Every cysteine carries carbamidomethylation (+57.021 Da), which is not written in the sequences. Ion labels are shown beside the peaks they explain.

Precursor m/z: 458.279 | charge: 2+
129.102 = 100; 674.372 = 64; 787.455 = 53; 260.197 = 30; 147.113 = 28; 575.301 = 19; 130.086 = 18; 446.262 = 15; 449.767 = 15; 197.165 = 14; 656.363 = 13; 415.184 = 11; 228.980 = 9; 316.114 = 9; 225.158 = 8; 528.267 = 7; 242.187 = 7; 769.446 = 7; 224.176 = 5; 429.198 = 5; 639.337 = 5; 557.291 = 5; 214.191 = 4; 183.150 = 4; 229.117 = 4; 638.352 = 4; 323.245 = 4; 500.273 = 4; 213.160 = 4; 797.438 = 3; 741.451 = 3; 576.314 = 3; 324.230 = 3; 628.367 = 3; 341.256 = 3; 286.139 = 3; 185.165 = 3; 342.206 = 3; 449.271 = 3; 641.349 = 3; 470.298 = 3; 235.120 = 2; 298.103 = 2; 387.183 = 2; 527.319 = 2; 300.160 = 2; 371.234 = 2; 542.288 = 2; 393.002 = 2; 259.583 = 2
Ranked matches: none found
Observed mass: 914.543 Da

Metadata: The sample: organism: Metallosphaera javensis; material: whole cells; treatment: none (host monoculture). The sample was digested using trypsin. Fragment spectra were generated by HCD and measured on Orbitrap Exploris 480.